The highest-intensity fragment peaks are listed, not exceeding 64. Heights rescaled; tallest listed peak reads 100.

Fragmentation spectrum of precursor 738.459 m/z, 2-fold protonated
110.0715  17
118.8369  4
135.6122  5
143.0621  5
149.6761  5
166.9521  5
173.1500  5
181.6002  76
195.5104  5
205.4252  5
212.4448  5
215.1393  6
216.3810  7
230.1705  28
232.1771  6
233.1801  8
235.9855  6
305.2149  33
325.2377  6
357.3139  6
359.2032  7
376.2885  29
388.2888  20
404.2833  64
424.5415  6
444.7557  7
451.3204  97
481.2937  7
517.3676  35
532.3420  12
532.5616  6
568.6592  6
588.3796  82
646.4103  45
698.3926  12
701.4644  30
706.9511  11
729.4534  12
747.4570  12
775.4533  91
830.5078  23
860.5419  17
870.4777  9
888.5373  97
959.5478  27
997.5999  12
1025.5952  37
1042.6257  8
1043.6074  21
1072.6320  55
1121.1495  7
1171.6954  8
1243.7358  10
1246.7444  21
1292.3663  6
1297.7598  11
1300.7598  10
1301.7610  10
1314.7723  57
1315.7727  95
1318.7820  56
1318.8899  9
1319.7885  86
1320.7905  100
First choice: (tmtpro)-VLEELHK(tmtpro)
Chance of being right: 0.98
PTMs: a TMTpro tag on the N-terminus and a TMTpro tag on K7 | Formula: C55[13C]14H116N12[15N]4O18 | Calculated mass: 1474.9005 Da | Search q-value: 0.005 | Protein match: Tropomyosin 1, alpha (Tpm1, F8WID5) | Location: 60-66
Annotation: 110.07 (imm. H), 305.21 (whole tag), 376.29 (a1), 404.28 (b1), 451.32 (y1), 517.37 (b2), 588.38 (y2), 646.41 (b3), 701.46 (y3), 729.45 (precursor-H2O^2), 747.46 (a4), 775.45 (b4), 830.51 (y4), 860.54 (a5), 888.54 (b5), 959.55 (y5), 997.60 (a6), 1025.60 (b6), 1072.63 (y6)

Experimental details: The sample comes from Mus musculus. Sample details: multiplex: pooled TMTpro-16plex channels of mixed experimental conditions. The digest was prepared with trypsin. How were the spectra acquired? On Orbitrap Eclipse, using HCD.